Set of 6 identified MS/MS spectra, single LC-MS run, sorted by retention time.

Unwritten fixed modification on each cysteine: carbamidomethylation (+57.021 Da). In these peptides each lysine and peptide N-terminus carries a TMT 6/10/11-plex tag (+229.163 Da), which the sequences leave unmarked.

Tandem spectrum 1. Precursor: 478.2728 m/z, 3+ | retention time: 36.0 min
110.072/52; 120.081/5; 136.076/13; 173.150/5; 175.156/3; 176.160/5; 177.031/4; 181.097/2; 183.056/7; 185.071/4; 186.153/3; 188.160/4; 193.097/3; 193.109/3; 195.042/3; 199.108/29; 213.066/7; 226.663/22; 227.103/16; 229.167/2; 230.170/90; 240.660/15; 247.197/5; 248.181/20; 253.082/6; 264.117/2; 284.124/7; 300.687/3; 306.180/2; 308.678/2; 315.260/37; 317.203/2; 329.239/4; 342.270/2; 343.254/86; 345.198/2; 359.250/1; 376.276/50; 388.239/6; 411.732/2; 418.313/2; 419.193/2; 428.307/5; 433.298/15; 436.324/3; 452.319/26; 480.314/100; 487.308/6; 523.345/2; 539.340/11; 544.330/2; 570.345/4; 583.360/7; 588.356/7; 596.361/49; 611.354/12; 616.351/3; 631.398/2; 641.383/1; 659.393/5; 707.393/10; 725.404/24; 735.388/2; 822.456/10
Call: IHMPEGYK
Chance of being right: 99%
Competing matches: nothing close
Bonds covered: 7 of 7 | Protein: 26S proteasome regulatory subunit RPN13, putative (PF3D7_1414000, Q8ILV5) | Protein positions: 180-187 | Order not fixed by the main ion series: none
Peak assignments:
110.072/52 immonium H; 120.081/5 unknown; 136.076/13 immonium Y; 173.150/5 unknown; 175.156/3 unknown; 176.160/5 unknown; 177.031/4 unknown; 181.097/2 unknown; 183.056/7 unknown; 185.071/4 unknown; 186.153/3 unknown; 188.160/4 unknown; 193.097/3 unknown; 193.109/3 unknown; 195.042/3 unknown; 199.108/29 internal-PE-CO; 213.066/7 unknown; 226.663/22 unknown; 227.103/16 internal-PE; 229.167/2 unknown; 230.170/90 tag ion; 240.660/15 b2^2+; 247.197/5 unknown; 248.181/20 unknown; 253.082/6 unknown; 264.117/2 unknown; 284.124/7 internal-PEG; 300.687/3 unknown; 306.180/2 b3^2+; 308.678/2 unknown; 315.260/37 a1; 317.203/2 unknown; 329.239/4 unknown; 342.270/2 unknown; 343.254/86 b1; 345.198/2 unknown; 359.250/1 y1-NH3; 376.276/50 y1; 388.239/6 unknown; 411.732/2 y5^2+; 418.313/2 unknown; 419.193/2 unknown; 428.307/5 unknown; 433.298/15 unknown; 436.324/3 unknown; 452.319/26 a2; 480.314/100 b2; 487.308/6 unknown; 523.345/2 unknown; 539.340/11 y2; 544.330/2 unknown; 570.345/4 unknown; 583.360/7 a3; 588.356/7 unknown; 596.361/49 y3; 611.354/12 b3; 616.351/3 unknown; 631.398/2 unknown; 641.383/1 unknown; 659.393/5 unknown; 707.393/10 y4-H2O; 725.404/24 y4; 735.388/2 unknown; 822.456/10 y5

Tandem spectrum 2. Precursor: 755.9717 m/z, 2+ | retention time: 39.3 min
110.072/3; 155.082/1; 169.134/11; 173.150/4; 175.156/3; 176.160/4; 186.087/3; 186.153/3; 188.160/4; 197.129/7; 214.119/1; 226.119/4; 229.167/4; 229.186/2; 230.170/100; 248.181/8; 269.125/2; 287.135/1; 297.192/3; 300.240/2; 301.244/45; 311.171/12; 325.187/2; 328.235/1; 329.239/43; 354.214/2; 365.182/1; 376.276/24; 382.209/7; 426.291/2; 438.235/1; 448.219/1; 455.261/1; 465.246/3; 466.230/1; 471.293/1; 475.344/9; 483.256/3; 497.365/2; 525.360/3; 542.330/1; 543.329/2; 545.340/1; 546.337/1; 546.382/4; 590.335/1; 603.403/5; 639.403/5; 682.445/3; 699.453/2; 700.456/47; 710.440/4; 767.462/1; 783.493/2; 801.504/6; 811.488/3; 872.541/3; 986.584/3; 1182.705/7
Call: VPVNATPGAVK
Chance of being right: 99%
Competing matches: nothing close
Bonds covered: 10 of 10 | Protein: Deoxyribose-phosphate aldolase, putative (PF3D7_1021600, Q8IJI7) | Protein positions: 177-187 | Order not fixed by the main ion series: none
Peak assignments:
110.072/3 unknown; 155.082/1 internal-PG; 169.134/11 internal-PV-CO; 173.150/4 unknown; 175.156/3 unknown; 176.160/4 unknown; 186.087/3 internal-NA; 186.153/3 unknown; 188.160/4 unknown; 197.129/7 internal-PV; 214.119/1 internal-VN; 226.119/4 internal-PGA; 229.167/4 unknown; 229.186/2 unknown; 230.170/100 tag ion; 248.181/8 unknown; 269.125/2 internal-NAT-H2O; 287.135/1 internal-NAT; 297.192/3 unknown; 300.240/2 unknown; 301.244/45 a1; 311.171/12 internal-PVN; 325.187/2 internal-PGAV; 328.235/1 unknown; 329.239/43 b1; 354.214/2 unknown; 365.182/1 unknown; 376.276/24 y1; 382.209/7 internal-PVNA; 426.291/2 b2; 438.235/1 unknown; 448.219/1 unknown; 455.261/1 unknown; 465.246/3 unknown; 466.230/1 unknown; 471.293/1 unknown; 475.344/9 y2; 483.256/3 internal-PVNAT; 497.365/2 a3; 525.360/3 b3; 542.330/1 unknown; 543.329/2 y9^2+; 545.340/1 unknown; 546.337/1 unknown; 546.382/4 y3; 590.335/1 unknown; 603.403/5 y4; 639.403/5 b4; 682.445/3 a5; 699.453/2 unknown; 700.456/47 y5; 710.440/4 b5; 767.462/1 unknown; 783.493/2 y6-H2O; 801.504/6 y6; 811.488/3 b6; 872.541/3 y7; 986.584/3 y8; 1182.705/7 y10

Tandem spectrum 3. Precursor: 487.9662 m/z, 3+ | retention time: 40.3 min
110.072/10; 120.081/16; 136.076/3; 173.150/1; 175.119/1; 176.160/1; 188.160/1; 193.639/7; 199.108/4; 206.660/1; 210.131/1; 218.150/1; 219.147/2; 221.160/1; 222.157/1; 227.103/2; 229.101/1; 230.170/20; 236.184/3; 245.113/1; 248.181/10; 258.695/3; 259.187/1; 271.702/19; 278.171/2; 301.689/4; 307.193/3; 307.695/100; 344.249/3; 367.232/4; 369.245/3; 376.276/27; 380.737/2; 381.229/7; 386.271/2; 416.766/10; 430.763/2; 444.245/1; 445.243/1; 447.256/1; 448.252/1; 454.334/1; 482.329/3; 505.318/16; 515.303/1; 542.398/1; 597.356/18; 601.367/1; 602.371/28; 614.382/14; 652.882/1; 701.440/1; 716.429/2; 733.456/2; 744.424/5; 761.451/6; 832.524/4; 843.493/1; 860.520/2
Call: RLDFVPEK
Chance of being right: 99%
Competing matches: nothing close
Bonds covered: 6 of 7 | Protein: 40S ribosomal protein S17, putative (PF3D7_1242700, Q8I502) | Protein positions: 81-88 | Order not fixed by the main ion series: L2-D3
Peak assignments:
110.072/10 unknown; 120.081/16 immonium F; 136.076/3 unknown; 173.150/1 unknown; 175.119/1 unknown; 176.160/1 unknown; 188.160/1 unknown; 193.639/7 b1^2+; 199.108/4 internal-PE-CO; 206.660/1 unknown; 210.131/1 unknown; 218.150/1 unknown; 219.147/2 unknown; 221.160/1 unknown; 222.157/1 unknown; 227.103/2 internal-PE; 229.101/1 unknown; 230.170/20 tag ion; 236.184/3 unknown; 245.113/1 unknown; 248.181/10 unknown; 258.695/3 unknown; 259.187/1 unknown; 271.702/19 unknown; 278.171/2 unknown; 301.689/4 y3^2+; 307.193/3 unknown; 307.695/100 b3^2+; 344.249/3 unknown; 367.232/4 unknown; 369.245/3 unknown; 376.276/27 y1; 380.737/2 unknown; 381.229/7 b4^2+; 386.271/2 b1; 416.766/10 unknown; 430.763/2 b5^2+; 444.245/1 unknown; 445.243/1 unknown; 447.256/1 unknown; 448.252/1 unknown; 454.334/1 unknown; 482.329/3 b2-NH3; 505.318/16 y2; 515.303/1 unknown; 542.398/1 unknown; 597.356/18 b3-NH3; 601.367/1 unknown; 602.371/28 y3; 614.382/14 b3; 652.882/1 unknown; 701.440/1 y4; 716.429/2 unknown; 733.456/2 a4; 744.424/5 b4-NH3; 761.451/6 b4; 832.524/4 a5; 843.493/1 b5-NH3; 860.520/2 b5

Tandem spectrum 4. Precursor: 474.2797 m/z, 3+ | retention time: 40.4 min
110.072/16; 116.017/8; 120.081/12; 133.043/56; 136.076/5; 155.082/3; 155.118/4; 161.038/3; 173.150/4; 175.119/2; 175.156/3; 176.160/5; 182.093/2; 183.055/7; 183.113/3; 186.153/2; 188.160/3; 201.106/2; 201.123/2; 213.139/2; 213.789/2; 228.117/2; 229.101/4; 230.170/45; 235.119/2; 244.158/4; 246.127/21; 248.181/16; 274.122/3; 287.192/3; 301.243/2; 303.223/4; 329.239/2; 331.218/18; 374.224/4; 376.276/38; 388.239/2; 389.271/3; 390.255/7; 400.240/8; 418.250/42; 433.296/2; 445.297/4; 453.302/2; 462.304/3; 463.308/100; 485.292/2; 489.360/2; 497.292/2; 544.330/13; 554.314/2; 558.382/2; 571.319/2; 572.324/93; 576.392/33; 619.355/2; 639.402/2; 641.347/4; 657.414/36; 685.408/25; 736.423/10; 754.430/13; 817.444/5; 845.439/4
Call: TSPGLCLSK
Chance of being right: 99%
Competing matches: nothing close
Bonds covered: 7 of 8 | Protein: Serine-repeat antigen protein 5 (SERA5, Q9TY95) | Protein positions: 977-985 | Order not fixed by the main ion series: P3-G4
Peak assignments:
110.072/16 unknown; 116.017/8 unknown; 120.081/12 unknown; 133.043/56 immonium C(cam); 136.076/5 unknown; 155.082/3 internal-PG; 155.118/4 unknown; 161.038/3 unknown; 173.150/4 unknown; 175.119/2 unknown; 175.156/3 unknown; 176.160/5 unknown; 182.093/2 unknown; 183.055/7 unknown; 183.113/3 internal-LS-H2O; 186.153/2 unknown; 188.160/3 unknown; 201.106/2 unknown; 201.123/2 internal-LS; 213.139/2 unknown; 213.789/2 unknown; 228.117/2 unknown; 229.101/4 unknown; 230.170/45 tag ion; 235.119/2 unknown; 244.158/4 unknown; 246.127/21 internal-LC-CO; 248.181/16 unknown; 274.122/3 internal-LC; 287.192/3 unknown; 301.243/2 unknown; 303.223/4 a1; 329.239/2 unknown; 331.218/18 b1; 374.224/4 unknown; 376.276/38 y1; 388.239/2 unknown; 389.271/3 unknown; 390.255/7 a2; 400.240/8 b2-H2O; 418.250/42 b2; 433.296/2 unknown; 445.297/4 y2-H2O; 453.302/2 unknown; 462.304/3 unknown; 463.308/100 y2; 485.292/2 unknown; 489.360/2 unknown; 497.292/2 b3-H2O; 544.330/13 a4; 554.314/2 b4-H2O; 558.382/2 y3-H2O; 571.319/2 unknown; 572.324/93 b4; 576.392/33 y3; 619.355/2 unknown; 639.402/2 unknown; 641.347/4 unknown; 657.414/36 a5; 685.408/25 b5; 736.423/10 y4; 754.430/13 unknown; 817.444/5 a6; 845.439/4 b6

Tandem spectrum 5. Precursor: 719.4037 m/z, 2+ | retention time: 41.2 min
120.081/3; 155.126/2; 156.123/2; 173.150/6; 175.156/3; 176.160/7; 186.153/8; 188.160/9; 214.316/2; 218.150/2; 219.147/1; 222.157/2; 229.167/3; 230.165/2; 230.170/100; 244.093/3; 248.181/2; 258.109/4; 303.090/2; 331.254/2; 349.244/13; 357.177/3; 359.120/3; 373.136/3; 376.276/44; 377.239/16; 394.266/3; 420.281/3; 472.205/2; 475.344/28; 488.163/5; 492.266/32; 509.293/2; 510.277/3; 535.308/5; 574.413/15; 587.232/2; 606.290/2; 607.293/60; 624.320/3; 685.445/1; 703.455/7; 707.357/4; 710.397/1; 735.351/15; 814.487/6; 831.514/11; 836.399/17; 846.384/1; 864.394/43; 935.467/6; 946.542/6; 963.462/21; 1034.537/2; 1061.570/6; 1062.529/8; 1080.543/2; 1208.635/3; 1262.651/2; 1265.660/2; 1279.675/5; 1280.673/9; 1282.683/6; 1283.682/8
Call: FDDQEVVK
Chance of being right: 99%
Competing matches: nothing close
Bonds covered: 7 of 7 | Protein: Endoplasmic reticulum chaperone BIP (Pfgrp, Q07615) | Protein positions: 102-109 | Order not fixed by the main ion series: none
Peak assignments:
120.081/3 immonium F; 155.126/2 unknown; 156.123/2 unknown; 173.150/6 unknown; 175.156/3 unknown; 176.160/7 unknown; 186.153/8 unknown; 188.160/9 unknown; 214.316/2 unknown; 218.150/2 unknown; 219.147/1 unknown; 222.157/2 unknown; 229.167/3 unknown; 230.165/2 unknown; 230.170/100 tag ion; 244.093/3 internal-DQ; 248.181/2 unknown; 258.109/4 internal-QE; 303.090/2 unknown; 331.254/2 unknown; 349.244/13 a1; 357.177/3 internal-QEV; 359.120/3 internal-DDQ; 373.136/3 internal-DQE; 376.276/44 y1; 377.239/16 b1; 394.266/3 unknown; 420.281/3 unknown; 472.205/2 internal-DQEV; 475.344/28 y2; 488.163/5 internal-DDQE; 492.266/32 b2; 509.293/2 unknown; 510.277/3 unknown; 535.308/5 unknown; 574.413/15 y3; 587.232/2 unknown; 606.290/2 unknown; 607.293/60 b3; 624.320/3 unknown; 685.445/1 y4-H2O; 703.455/7 y4; 707.357/4 a4; 710.397/1 parent-H2O^2+; 735.351/15 b4; 814.487/6 y5-NH3; 831.514/11 y5; 836.399/17 a5; 846.384/1 b5-H2O; 864.394/43 b5; 935.467/6 a6; 946.542/6 y6; 963.462/21 b6; 1034.537/2 a7; 1061.570/6 y7; 1062.529/8 b7; 1080.543/2 unknown; 1208.635/3 unknown; 1262.651/2 unknown; 1265.660/2 unknown; 1279.675/5 unknown; 1280.673/9 unknown; 1282.683/6 unknown; 1283.682/8 unknown

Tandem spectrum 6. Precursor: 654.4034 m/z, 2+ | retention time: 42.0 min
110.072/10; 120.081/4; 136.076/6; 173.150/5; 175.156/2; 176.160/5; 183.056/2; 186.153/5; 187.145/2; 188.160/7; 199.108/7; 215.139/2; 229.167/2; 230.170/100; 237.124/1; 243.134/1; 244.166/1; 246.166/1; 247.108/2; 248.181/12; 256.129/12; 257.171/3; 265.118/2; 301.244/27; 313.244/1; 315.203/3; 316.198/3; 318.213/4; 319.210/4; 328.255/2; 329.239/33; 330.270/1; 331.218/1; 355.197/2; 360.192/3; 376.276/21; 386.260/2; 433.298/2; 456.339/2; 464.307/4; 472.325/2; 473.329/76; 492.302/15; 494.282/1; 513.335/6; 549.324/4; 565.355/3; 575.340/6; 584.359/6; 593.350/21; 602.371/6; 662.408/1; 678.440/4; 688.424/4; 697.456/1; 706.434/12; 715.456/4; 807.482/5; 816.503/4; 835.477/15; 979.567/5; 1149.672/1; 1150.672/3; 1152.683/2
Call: VYTLEPK
Chance of being right: 99%
Competing matches: nothing close
Bonds covered: 6 of 6 | Protein: Plasmepsin III (PMIII, Q8IM15) | Protein positions: 388-394 | Order not fixed by the main ion series: none
Peak assignments:
110.072/10 unknown; 120.081/4 unknown; 136.076/6 immonium Y; 173.150/5 unknown; 175.156/2 unknown; 176.160/5 unknown; 183.056/2 unknown; 186.153/5 unknown; 187.145/2 internal-TL-CO; 188.160/7 unknown; 199.108/7 unknown; 215.139/2 internal-TL; 229.167/2 unknown; 230.170/100 tag ion; 237.124/1 internal-YT-CO; 243.134/1 internal-LE; 244.166/1 unknown; 246.166/1 unknown; 247.108/2 internal-YT-H2O; 248.181/12 unknown; 256.129/12 unknown; 257.171/3 unknown; 265.118/2 internal-YT; 301.244/27 a1; 313.244/1 unknown; 315.203/3 unknown; 316.198/3 unknown; 318.213/4 unknown; 319.210/4 unknown; 328.255/2 unknown; 329.239/33 b1; 330.270/1 unknown; 331.218/1 unknown; 355.197/2 unknown; 360.192/3 unknown; 376.276/21 y1; 386.260/2 unknown; 433.298/2 unknown; 456.339/2 unknown; 464.307/4 a2; 472.325/2 unknown; 473.329/76 y2; 492.302/15 b2; 494.282/1 unknown; 513.335/6 unknown; 549.324/4 unknown; 565.355/3 a3; 575.340/6 b3-H2O; 584.359/6 y3-H2O; 593.350/21 b3; 602.371/6 y3; 662.408/1 unknown; 678.440/4 a4; 688.424/4 b4-H2O; 697.456/1 unknown; 706.434/12 b4; 715.456/4 y4; 807.482/5 a5; 816.503/4 y5; 835.477/15 b5; 979.567/5 y6; 1149.672/1 unknown; 1150.672/3 unknown; 1152.683/2 unknown

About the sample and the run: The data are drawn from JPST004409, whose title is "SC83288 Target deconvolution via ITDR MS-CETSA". The sample was obtained from Plasmodium falciparum. Recorded for this sample: run type: fraction series; material: live cells; treatment: SC83288 dose series and vehicle (DMSO); thermal challenge temperature: 37 °C; TMT channels: 10-point SC83288 concentration range and DMSO; fraction: 8. The proteins were cleaved with trypsin. The peptide ions were fragmented by HCD; the mass spectrometer was Q Exactive.